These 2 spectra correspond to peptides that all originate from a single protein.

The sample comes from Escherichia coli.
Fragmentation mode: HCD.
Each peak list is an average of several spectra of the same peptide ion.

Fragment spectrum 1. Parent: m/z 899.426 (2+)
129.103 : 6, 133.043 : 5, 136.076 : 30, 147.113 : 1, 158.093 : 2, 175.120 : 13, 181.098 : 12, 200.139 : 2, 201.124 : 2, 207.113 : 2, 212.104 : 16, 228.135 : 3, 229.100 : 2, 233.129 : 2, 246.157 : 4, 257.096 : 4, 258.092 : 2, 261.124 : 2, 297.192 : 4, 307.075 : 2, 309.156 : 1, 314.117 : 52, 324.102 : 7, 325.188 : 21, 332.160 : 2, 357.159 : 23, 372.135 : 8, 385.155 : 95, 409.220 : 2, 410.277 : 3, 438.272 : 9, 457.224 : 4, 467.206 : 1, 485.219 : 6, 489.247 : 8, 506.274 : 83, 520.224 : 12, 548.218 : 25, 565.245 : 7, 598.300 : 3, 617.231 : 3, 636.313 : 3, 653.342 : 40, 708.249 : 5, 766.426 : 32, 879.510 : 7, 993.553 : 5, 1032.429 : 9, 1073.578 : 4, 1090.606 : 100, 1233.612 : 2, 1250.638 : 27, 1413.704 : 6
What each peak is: 175.120 [y1 +R], 246.157 [y2 +A], 409.220 [y3 +Y], 506.274 [y4 +P], 653.342 [y5 +F], 766.426 [y6 +L], 879.510 [y7 +I], 993.553 [y8 +N], 1090.606 [y9 +P], 1250.638 [y10 +C[Carbamidomethyl]], 1413.704 [y11 +Y], 257.096 [b2 +C[Pyro-carbamidomethyl]L], 314.117 [b3 +G], 385.155 [b4 +A], 548.218 [b5 +Y], 708.249 [b6 +C[Carbamidomethyl]], 1032.429 [b9 +PNI], 158.093 [y1-NH3], 489.247 [y4-NH3], 636.313 [y5-NH3], 1073.578 [y9-NH3], 1233.612 [y10-NH3], 229.100 [a2], 357.159 [a4], 520.224 [a5], 200.139 [internal NI-CO], 212.104 [internal PN], 228.135 [internal NI], 233.129 [internal PY-CO], 258.092 [internal C[Carbamidomethyl]P], 261.124 [internal PY], 324.102 [internal YC[Carbamidomethyl]], 325.188 [internal PNI], 332.160 [internal PYA], 372.135 [internal C[Carbamidomethyl]PN], 438.272 [internal PNIL], 485.219 [internal C[Carbamidomethyl]PNI], 133.043 [imm C(cam)], 136.076 [imm Y]
Interpretation: C[Pyro-carbamidomethyl]LGAYC[Carbamidomethyl]PNILFPYAR, 99%

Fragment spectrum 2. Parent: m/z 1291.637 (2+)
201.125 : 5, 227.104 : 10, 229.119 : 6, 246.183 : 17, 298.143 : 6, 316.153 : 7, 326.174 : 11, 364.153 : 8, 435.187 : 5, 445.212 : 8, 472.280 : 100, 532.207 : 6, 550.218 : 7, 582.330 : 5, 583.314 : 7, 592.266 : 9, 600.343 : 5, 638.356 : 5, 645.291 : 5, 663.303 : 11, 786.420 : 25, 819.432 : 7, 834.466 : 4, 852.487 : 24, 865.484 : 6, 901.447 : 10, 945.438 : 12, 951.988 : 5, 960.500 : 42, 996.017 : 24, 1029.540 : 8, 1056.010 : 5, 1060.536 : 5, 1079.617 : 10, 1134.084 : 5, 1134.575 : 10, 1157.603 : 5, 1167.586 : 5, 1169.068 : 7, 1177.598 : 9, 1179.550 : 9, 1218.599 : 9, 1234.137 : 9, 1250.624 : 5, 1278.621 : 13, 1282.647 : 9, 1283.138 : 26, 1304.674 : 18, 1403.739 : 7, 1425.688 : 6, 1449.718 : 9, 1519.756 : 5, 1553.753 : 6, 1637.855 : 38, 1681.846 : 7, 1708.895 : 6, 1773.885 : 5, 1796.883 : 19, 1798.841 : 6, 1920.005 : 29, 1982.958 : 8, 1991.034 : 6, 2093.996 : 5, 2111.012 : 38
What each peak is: 246.183 [y2 +VK], 472.280 [y4 +PE], 600.343 [y5 +Q], 786.420 [y6 +W], 901.447 [y7 +D], 1029.540 [y8 +K], 1157.603 [y9 +Q], 1304.674 [y10 +F], 1403.739 [y11 +V], 1637.855 [y13 +PH], 819.432 [y13^2+], 1708.895 [y14 +A], 1920.005 [y16 +PN], 960.500 [y16^2+], 1991.034 [y17 +A], 996.017 [y17^2+], 1060.536 [y18^2+ +E], 1134.084 [y19^2+ +F], 1177.598 [y20^2+ +S], 1234.137 [y21^2+ +I], 229.119 [b2 +DI], 316.153 [b3 +S], 592.266 [b5 +FE], 663.303 [b6 +A], 945.438 [b9 +PNA], 1179.550 [b11 +PH], 1278.621 [b12 +V], 1425.688 [b13 +F], 1553.753 [b14 +Q], 1681.846 [b15 +K], 1796.883 [b16 +D], 1982.958 [b17 +W], 2111.012 [b18 +Q], 1056.010 [b18^2+], 1169.068 [b20^2+ +PE], 1218.599 [b21^2+ +V], 582.330 [y5-H2O], 583.314 [y5-NH3], 951.988 [y16-NH3^2+], 298.143 [b3-H2O], 445.212 [b4-H2O], 645.291 [b6-H2O], 2093.996 [b18-NH3], 201.125 [a2], 1250.624 [a12], 1282.647 [precursor-H2O^2+], 1283.138 [precursor-NH3^2+], 227.104 [internal PE], 326.174 [internal PEV], 364.153 [internal SFE], 435.187 [internal SFEA], 1134.575 [y19^2+ isotope]
Interpretation: DISFEAPNAPHVFQKDWQPEVK, 99%

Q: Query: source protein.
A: Protein-export protein SecB (secB, P0AG86).

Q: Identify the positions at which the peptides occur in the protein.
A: DISFEAPNAPHVFQKDWQPEVK (20-41), CLGAYCPNILFPYAR (97-111).

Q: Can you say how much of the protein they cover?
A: 37 of the 155 residues, or 24%.